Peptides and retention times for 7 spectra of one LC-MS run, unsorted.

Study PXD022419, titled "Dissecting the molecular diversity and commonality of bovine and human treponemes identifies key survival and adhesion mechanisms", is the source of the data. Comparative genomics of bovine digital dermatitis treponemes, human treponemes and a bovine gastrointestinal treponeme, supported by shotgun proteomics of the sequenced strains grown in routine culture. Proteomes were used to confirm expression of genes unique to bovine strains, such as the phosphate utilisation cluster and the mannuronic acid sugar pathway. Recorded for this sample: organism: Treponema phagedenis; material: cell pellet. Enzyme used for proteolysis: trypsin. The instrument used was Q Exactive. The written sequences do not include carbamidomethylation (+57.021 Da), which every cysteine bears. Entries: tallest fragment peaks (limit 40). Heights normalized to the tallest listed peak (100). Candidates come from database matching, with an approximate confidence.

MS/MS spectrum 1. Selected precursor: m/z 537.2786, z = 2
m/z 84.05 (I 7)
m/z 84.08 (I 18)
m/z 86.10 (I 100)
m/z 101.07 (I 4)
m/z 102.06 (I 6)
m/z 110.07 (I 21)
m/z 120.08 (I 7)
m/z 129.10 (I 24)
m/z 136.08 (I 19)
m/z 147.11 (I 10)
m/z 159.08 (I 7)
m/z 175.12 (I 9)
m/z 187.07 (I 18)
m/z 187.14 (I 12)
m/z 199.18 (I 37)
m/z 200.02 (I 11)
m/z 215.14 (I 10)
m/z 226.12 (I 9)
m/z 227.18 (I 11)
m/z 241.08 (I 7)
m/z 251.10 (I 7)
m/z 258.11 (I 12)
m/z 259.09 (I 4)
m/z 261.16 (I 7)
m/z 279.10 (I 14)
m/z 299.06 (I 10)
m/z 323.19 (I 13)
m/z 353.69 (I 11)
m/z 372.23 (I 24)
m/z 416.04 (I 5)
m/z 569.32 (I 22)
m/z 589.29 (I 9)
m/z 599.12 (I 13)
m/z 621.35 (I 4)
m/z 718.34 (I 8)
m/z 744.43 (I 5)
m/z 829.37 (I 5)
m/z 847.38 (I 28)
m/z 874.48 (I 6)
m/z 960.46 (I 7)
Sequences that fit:
1. ILEEAEQNK	0.99
Peak annotations:
m/z 84.05 (I 7) (immonium E-H2O)
m/z 84.08 (I 18) (immonium K-NH3)
m/z 86.10 (I 100) (immonium L/I)
m/z 101.07 (I 4) (immonium Q)
m/z 102.06 (I 6) (immonium E)
m/z 110.07 (I 21) (none)
m/z 120.08 (I 7) (none)
m/z 129.10 (I 24) (y(1)-H2O)
m/z 136.08 (I 19) (none)
m/z 147.11 (I 10) (y(1))
m/z 159.08 (I 7) (none)
m/z 175.12 (I 9) (none)
m/z 187.07 (I 18) (none)
m/z 187.14 (I 12) (none)
m/z 199.18 (I 37) (a(2))
m/z 200.02 (I 11) (none)
m/z 215.14 (I 10) (none)
m/z 226.12 (I 9) (none)
m/z 227.18 (I 11) (b(2))
m/z 241.08 (I 7) (none)
m/z 251.10 (I 7) (none)
m/z 258.11 (I 12) (none)
m/z 259.09 (I 4) (none)
m/z 261.16 (I 7) (y(2))
m/z 279.10 (I 14) (none)
m/z 299.06 (I 10) (none)
m/z 323.19 (I 13) (none)
m/z 353.69 (I 11) (none)
m/z 372.23 (I 24) (none)
m/z 416.04 (I 5) (none)
m/z 569.32 (I 22) (none)
m/z 589.29 (I 9) (y(5))
m/z 599.12 (I 13) (none)
m/z 621.35 (I 4) (none)
m/z 718.34 (I 8) (y(6))
m/z 744.43 (I 5) (none)
m/z 829.37 (I 5) (y(7)-H2O)
m/z 847.38 (I 28) (y(7))
m/z 874.48 (I 6) (none)
m/z 960.46 (I 7) (y(8))
RT (min): 24.0

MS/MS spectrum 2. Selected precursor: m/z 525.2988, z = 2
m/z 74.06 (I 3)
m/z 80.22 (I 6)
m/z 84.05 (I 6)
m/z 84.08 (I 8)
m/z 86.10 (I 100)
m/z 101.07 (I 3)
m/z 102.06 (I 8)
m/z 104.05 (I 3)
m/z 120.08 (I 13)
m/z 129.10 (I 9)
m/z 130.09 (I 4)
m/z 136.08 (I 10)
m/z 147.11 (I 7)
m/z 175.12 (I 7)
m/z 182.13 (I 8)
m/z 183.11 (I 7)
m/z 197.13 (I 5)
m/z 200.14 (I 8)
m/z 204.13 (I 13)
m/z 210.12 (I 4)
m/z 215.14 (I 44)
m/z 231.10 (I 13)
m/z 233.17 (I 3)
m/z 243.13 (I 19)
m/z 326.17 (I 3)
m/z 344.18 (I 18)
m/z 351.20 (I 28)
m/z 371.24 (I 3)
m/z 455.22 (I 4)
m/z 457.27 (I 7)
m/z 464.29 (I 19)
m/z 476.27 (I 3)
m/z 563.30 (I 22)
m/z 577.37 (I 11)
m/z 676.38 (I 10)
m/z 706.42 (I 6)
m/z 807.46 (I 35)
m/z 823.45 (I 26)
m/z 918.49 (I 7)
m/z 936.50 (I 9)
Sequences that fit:
1. LETEILFGK	0.99
Peak annotations:
m/z 74.06 (I 3) (immonium T)
m/z 80.22 (I 6) (none)
m/z 84.05 (I 6) (immonium E-H2O)
m/z 84.08 (I 8) (immonium K-NH3)
m/z 86.10 (I 100) (immonium L/I)
m/z 101.07 (I 3) (none)
m/z 102.06 (I 8) (immonium E)
m/z 104.05 (I 3) (none)
m/z 120.08 (I 13) (immonium F)
m/z 129.10 (I 9) (y(1)-H2O)
m/z 130.09 (I 4) (y(1)-NH3)
m/z 136.08 (I 10) (none)
m/z 147.11 (I 7) (y(1))
m/z 175.12 (I 7) (none)
m/z 182.13 (I 8) (none)
m/z 183.11 (I 7) (none)
m/z 197.13 (I 5) (none)
m/z 200.14 (I 8) (none)
m/z 204.13 (I 13) (y(2))
m/z 210.12 (I 4) (none)
m/z 215.14 (I 44) (a(2))
m/z 231.10 (I 13) (internal ET)
m/z 233.17 (I 3) (none)
m/z 243.13 (I 19) (b(2))
m/z 326.17 (I 3) (b(3)-H2O)
m/z 344.18 (I 18) (b(3))
m/z 351.20 (I 28) (y(3))
m/z 371.24 (I 3) (none)
m/z 455.22 (I 4) (b(4)-H2O)
m/z 457.27 (I 7) (internal TEIL)
m/z 464.29 (I 19) (y(4))
m/z 476.27 (I 3) (none)
m/z 563.30 (I 22) (none)
m/z 577.37 (I 11) (y(5))
m/z 676.38 (I 10) (none)
m/z 706.42 (I 6) (y(6))
m/z 807.46 (I 35) (y(7))
m/z 823.45 (I 26) (none)
m/z 918.49 (I 7) (y(8)-H2O)
m/z 936.50 (I 9) (y(8))
RT (min): 53.9

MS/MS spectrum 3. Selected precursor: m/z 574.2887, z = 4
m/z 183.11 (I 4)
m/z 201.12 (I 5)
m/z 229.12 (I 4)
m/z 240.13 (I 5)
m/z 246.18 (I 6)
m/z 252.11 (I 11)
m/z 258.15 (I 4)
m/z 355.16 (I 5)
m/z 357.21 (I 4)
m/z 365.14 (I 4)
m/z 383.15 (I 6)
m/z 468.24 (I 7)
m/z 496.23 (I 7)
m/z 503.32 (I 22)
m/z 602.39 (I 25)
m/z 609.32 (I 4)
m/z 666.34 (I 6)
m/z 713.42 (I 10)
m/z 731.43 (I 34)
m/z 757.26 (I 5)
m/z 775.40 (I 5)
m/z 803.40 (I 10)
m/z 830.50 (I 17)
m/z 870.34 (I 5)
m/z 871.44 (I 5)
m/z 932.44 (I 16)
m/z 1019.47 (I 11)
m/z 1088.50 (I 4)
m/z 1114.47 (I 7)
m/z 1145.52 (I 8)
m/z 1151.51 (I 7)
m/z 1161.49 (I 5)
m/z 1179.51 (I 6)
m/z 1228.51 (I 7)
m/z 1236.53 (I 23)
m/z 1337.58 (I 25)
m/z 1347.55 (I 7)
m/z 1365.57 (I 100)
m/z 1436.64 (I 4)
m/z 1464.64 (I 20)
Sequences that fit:
1. HNMILGHESCGEVVEVGSLVK	0.99
Peak annotations:
m/z 183.11 (I 4) (internal SL-H2O)
m/z 201.12 (I 5) (internal SL)
m/z 229.12 (I 4) (internal EV)
m/z 240.13 (I 5) (internal GSL-H2O)
m/z 246.18 (I 6) (y(2))
m/z 252.11 (I 11) (b(2))
m/z 258.15 (I 4) (internal GSL)
m/z 355.16 (I 5) (none)
m/z 357.21 (I 4) (y(7)-H2O++)
m/z 365.14 (I 4) (b(3)-H2O)
m/z 383.15 (I 6) (b(3))
m/z 468.24 (I 7) (none)
m/z 496.23 (I 7) (b(4))
m/z 503.32 (I 22) (y(5))
m/z 602.39 (I 25) (y(6))
m/z 609.32 (I 4) (b(5))
m/z 666.34 (I 6) (b(6))
m/z 713.42 (I 10) (y(7)-H2O)
m/z 731.43 (I 34) (y(7))
m/z 757.26 (I 5) (none)
m/z 775.40 (I 5) (a(7))
m/z 803.40 (I 10) (b(7))
m/z 830.50 (I 17) (y(8))
m/z 870.34 (I 5) (none)
m/z 871.44 (I 5) (none)
m/z 932.44 (I 16) (b(8))
m/z 1019.47 (I 11) (b(9))
m/z 1088.50 (I 4) (none)
m/z 1114.47 (I 7) (none)
m/z 1145.52 (I 8) (none)
m/z 1151.51 (I 7) (a(10))
m/z 1161.49 (I 5) (b(10)-H2O)
m/z 1179.51 (I 6) (b(10))
m/z 1228.51 (I 7) (none)
m/z 1236.53 (I 23) (b(11))
m/z 1337.58 (I 25) (a(12))
m/z 1347.55 (I 7) (b(12)-H2O)
m/z 1365.57 (I 100) (b(12))
m/z 1436.64 (I 4) (a(13))
m/z 1464.64 (I 20) (b(13))
RT (min): 47.6

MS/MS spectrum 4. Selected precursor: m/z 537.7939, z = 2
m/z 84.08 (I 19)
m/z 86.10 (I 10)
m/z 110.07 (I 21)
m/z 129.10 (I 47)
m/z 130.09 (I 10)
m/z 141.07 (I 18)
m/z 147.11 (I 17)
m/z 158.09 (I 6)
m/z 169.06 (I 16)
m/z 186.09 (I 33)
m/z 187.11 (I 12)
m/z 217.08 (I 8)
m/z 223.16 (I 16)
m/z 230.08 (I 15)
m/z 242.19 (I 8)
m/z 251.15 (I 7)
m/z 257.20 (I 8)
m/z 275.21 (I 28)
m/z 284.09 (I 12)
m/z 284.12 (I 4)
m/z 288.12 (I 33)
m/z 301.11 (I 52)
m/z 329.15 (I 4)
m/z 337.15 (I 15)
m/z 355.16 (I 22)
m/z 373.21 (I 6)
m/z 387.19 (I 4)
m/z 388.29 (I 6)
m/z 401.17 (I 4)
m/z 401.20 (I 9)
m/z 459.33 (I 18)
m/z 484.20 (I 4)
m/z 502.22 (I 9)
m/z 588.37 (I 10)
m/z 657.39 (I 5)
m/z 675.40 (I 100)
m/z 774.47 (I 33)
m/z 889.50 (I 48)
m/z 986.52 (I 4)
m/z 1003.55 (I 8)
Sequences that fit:
1. ANDVSEAIKK	0.99
Peak annotations:
m/z 84.08 (I 19) (immonium K-NH3)
m/z 86.10 (I 10) (immonium L/I)
m/z 110.07 (I 21) (none)
m/z 129.10 (I 47) (y(1)-H2O)
m/z 130.09 (I 10) (y(1)-NH3)
m/z 141.07 (I 18) (none)
m/z 147.11 (I 17) (y(1))
m/z 158.09 (I 6) (a(2))
m/z 169.06 (I 16) (b(2)-NH3)
m/z 186.09 (I 33) (b(2))
m/z 187.11 (I 12) (internal VS)
m/z 217.08 (I 8) (internal SE)
m/z 223.16 (I 16) (none)
m/z 230.08 (I 15) (internal ND)
m/z 242.19 (I 8) (internal IK)
m/z 251.15 (I 7) (none)
m/z 257.20 (I 8) (y(2)-H2O)
m/z 275.21 (I 28) (y(2))
m/z 284.09 (I 12) (b(3)-NH3)
m/z 284.12 (I 4) (none)
m/z 288.12 (I 33) (internal SEA)
m/z 301.11 (I 52) (b(3))
m/z 329.15 (I 4) (internal NDV)
m/z 337.15 (I 15) (none)
m/z 355.16 (I 22) (none)
m/z 373.21 (I 6) (none)
m/z 387.19 (I 4) (internal VSEA)
m/z 388.29 (I 6) (y(3))
m/z 401.17 (I 4) (none)
m/z 401.20 (I 9) (internal SEAI)
m/z 459.33 (I 18) (y(4))
m/z 484.20 (I 4) (none)
m/z 502.22 (I 9) (none)
m/z 588.37 (I 10) (y(5))
m/z 657.39 (I 5) (y(6)-H2O)
m/z 675.40 (I 100) (y(6))
m/z 774.47 (I 33) (y(7))
m/z 889.50 (I 48) (y(8))
m/z 986.52 (I 4) (y(9)-NH3)
m/z 1003.55 (I 8) (y(9))
RT (min): 19.9

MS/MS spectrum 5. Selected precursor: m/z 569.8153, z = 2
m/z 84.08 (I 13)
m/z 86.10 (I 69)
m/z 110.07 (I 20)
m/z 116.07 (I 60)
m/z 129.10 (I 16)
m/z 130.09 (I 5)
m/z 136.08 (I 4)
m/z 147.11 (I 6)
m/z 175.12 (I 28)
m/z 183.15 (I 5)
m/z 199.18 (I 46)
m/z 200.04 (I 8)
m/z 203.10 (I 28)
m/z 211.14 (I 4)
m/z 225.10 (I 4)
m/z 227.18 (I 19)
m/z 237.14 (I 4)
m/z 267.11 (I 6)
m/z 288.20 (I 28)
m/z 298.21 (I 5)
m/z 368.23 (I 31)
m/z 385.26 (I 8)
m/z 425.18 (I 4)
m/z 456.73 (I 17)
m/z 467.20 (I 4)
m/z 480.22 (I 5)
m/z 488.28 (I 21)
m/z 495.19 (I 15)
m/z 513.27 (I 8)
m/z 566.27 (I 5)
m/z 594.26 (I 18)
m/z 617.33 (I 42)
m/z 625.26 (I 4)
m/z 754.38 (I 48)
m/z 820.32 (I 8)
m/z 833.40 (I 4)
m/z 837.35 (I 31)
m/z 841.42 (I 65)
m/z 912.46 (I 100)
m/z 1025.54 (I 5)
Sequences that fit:
1. IIASHEAEIR	0.99
Peak annotations:
m/z 84.08 (I 13) (none)
m/z 86.10 (I 69) (immonium L/I)
m/z 110.07 (I 20) (immonium H)
m/z 116.07 (I 60) (none)
m/z 129.10 (I 16) (none)
m/z 130.09 (I 5) (none)
m/z 136.08 (I 4) (none)
m/z 147.11 (I 6) (none)
m/z 175.12 (I 28) (y(1))
m/z 183.15 (I 5) (none)
m/z 199.18 (I 46) (a(2))
m/z 200.04 (I 8) (none)
m/z 203.10 (I 28) (none)
m/z 211.14 (I 4) (none)
m/z 225.10 (I 4) (internal SH)
m/z 227.18 (I 19) (b(2))
m/z 237.14 (I 4) (none)
m/z 267.11 (I 6) (internal HE)
m/z 288.20 (I 28) (y(2))
m/z 298.21 (I 5) (b(3))
m/z 368.23 (I 31) (none)
m/z 385.26 (I 8) (none)
m/z 425.18 (I 4) (internal ASHE)
m/z 456.73 (I 17) (y(8)++)
m/z 467.20 (I 4) (none)
m/z 480.22 (I 5) (none)
m/z 488.28 (I 21) (y(4))
m/z 495.19 (I 15) (none)
m/z 513.27 (I 8) (y(9)++)
m/z 566.27 (I 5) (none)
m/z 594.26 (I 18) (none)
m/z 617.33 (I 42) (y(5))
m/z 625.26 (I 4) (none)
m/z 754.38 (I 48) (y(6))
m/z 820.32 (I 8) (none)
m/z 833.40 (I 4) (none)
m/z 837.35 (I 31) (none)
m/z 841.42 (I 65) (y(7))
m/z 912.46 (I 100) (y(8))
m/z 1025.54 (I 5) (y(9))
RT (min): 23.7

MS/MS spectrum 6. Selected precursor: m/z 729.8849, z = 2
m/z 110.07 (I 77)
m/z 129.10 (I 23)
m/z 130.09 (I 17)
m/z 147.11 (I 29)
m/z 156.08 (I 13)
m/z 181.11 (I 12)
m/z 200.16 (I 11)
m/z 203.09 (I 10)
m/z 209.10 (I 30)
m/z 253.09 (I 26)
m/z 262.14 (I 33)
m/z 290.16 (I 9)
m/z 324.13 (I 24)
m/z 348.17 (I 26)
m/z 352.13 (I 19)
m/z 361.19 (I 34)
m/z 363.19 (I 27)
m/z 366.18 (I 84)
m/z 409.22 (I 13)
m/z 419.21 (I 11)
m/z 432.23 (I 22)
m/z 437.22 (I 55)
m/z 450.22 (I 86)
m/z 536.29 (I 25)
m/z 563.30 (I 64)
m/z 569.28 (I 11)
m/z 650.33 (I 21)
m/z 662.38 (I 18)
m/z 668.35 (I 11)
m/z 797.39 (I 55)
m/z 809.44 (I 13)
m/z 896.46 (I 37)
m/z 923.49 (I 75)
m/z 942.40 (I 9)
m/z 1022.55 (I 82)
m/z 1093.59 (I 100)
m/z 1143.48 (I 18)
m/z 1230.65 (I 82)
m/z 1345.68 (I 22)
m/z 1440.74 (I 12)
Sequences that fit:
1. IDHAVNFVISTDK	0.99
Peak annotations:
m/z 110.07 (I 77) (immonium H)
m/z 129.10 (I 23) (y(1)-H2O)
m/z 130.09 (I 17) (y(1)-NH3)
m/z 147.11 (I 29) (y(1))
m/z 156.08 (I 13) (none)
m/z 181.11 (I 12) (internal HA-CO)
m/z 200.16 (I 11) (none)
m/z 203.09 (I 10) (none)
m/z 209.10 (I 30) (internal HA)
m/z 253.09 (I 26) (internal DH)
m/z 262.14 (I 33) (y(2))
m/z 290.16 (I 9) (none)
m/z 324.13 (I 24) (internal DHA)
m/z 348.17 (I 26) (b(3)-H2O)
m/z 352.13 (I 19) (none)
m/z 361.19 (I 34) (internal VNF)
m/z 363.19 (I 27) (y(3))
m/z 366.18 (I 84) (b(3))
m/z 409.22 (I 13) (a(4))
m/z 419.21 (I 11) (b(4)-H2O)
m/z 432.23 (I 22) (internal AVNF)
m/z 437.22 (I 55) (b(4))
m/z 450.22 (I 86) (y(4))
m/z 536.29 (I 25) (b(5))
m/z 563.30 (I 64) (y(5))
m/z 569.28 (I 11) (none)
m/z 650.33 (I 21) (b(6))
m/z 662.38 (I 18) (y(6))
m/z 668.35 (I 11) (none)
m/z 797.39 (I 55) (b(7))
m/z 809.44 (I 13) (y(7))
m/z 896.46 (I 37) (b(8))
m/z 923.49 (I 75) (y(8))
m/z 942.40 (I 9) (none)
m/z 1022.55 (I 82) (y(9))
m/z 1093.59 (I 100) (y(10))
m/z 1143.48 (I 18) (none)
m/z 1230.65 (I 82) (y(11))
m/z 1345.68 (I 22) (y(12))
m/z 1440.74 (I 12) (none)
RT (min): 42.2

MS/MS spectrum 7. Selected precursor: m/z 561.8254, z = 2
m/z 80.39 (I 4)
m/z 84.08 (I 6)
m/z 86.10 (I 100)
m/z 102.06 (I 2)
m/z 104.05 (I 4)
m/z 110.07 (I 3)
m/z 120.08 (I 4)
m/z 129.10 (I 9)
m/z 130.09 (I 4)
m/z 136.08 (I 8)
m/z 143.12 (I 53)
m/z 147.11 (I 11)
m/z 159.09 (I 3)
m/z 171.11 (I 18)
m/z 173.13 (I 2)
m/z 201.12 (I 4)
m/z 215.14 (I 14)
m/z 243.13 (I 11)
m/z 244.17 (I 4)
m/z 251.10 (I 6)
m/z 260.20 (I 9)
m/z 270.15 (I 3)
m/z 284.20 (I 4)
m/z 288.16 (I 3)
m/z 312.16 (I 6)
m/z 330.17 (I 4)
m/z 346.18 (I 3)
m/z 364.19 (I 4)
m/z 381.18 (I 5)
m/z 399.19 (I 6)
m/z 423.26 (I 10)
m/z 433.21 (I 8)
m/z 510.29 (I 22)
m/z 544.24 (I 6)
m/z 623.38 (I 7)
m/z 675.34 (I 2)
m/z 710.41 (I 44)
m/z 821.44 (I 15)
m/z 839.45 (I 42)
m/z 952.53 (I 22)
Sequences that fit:
1. GIIESISYLK	0.99
Peak annotations:
m/z 80.39 (I 4) (none)
m/z 84.08 (I 6) (immonium K-NH3)
m/z 86.10 (I 100) (immonium L/I)
m/z 102.06 (I 2) (immonium E)
m/z 104.05 (I 4) (none)
m/z 110.07 (I 3) (none)
m/z 120.08 (I 4) (none)
m/z 129.10 (I 9) (y(1)-H2O)
m/z 130.09 (I 4) (y(1)-NH3)
m/z 136.08 (I 8) (immonium Y)
m/z 143.12 (I 53) (a(2))
m/z 147.11 (I 11) (y(1))
m/z 159.09 (I 3) (none)
m/z 171.11 (I 18) (b(2))
m/z 173.13 (I 2) (internal SI-CO)
m/z 201.12 (I 4) (internal SI)
m/z 215.14 (I 14) (internal IE-CO)
m/z 243.13 (I 11) (internal IE)
m/z 244.17 (I 4) (none)
m/z 251.10 (I 6) (internal SY)
m/z 260.20 (I 9) (y(2))
m/z 270.15 (I 3) (internal SIS-H2O)
m/z 284.20 (I 4) (b(3))
m/z 288.16 (I 3) (internal SIS)
m/z 312.16 (I 6) (internal IES-H2O)
m/z 330.17 (I 4) (internal IES)
m/z 346.18 (I 3) (internal ISY-H2O)
m/z 364.19 (I 4) (internal ISY)
m/z 381.18 (I 5) (none)
m/z 399.19 (I 6) (none)
m/z 423.26 (I 10) (y(3))
m/z 433.21 (I 8) (none)
m/z 510.29 (I 22) (y(4))
m/z 544.24 (I 6) (none)
m/z 623.38 (I 7) (y(5))
m/z 675.34 (I 2) (none)
m/z 710.41 (I 44) (y(6))
m/z 821.44 (I 15) (y(7)-H2O)
m/z 839.45 (I 42) (y(7))
m/z 952.53 (I 22) (y(8))
RT (min): 57.2